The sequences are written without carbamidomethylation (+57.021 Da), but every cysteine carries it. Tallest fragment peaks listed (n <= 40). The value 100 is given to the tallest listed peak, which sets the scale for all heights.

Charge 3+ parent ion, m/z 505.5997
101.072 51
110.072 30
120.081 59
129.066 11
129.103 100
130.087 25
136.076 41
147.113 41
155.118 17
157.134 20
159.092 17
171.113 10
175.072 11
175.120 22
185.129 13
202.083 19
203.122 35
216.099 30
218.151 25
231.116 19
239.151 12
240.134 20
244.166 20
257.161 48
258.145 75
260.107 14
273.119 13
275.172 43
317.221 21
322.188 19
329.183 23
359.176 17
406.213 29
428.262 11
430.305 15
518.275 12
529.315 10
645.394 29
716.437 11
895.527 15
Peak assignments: 147.113 (y1), 218.151 (y2), 317.221 (y3), 430.305 (y4), 645.394 (y6), 716.437 (y7), 129.103 (y1-H2O), 130.087 (y1-NH3), 329.183 (int(SQI)), 101.072 (immonium Q), 120.081 (immonium F), 136.076 (immonium Y)
Possible identities:
1. YKSSFDAASQIVAK (fairly confident)
Modifications: none
Formula: C68H107N17O22
Theoretical neutral mass: 1513.7777 Da
Error: -0.3 ppm
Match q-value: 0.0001
Species: Neurospora crassa
Order not fixed by the main ion series: Y1-A7, S9-Q10

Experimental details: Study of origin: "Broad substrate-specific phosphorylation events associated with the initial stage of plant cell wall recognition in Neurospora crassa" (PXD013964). The origin of the sample is Neurospora crassa. The sample: strain: FGSC 2489; genotype: wild type; medium: Vogel's salts, pre-grown on 2% sucrose; treatment: D-xylose; dose: 2 mM; time: 2 minute. Proteins were proteolysed with trypsin. The data come from Q Exactive.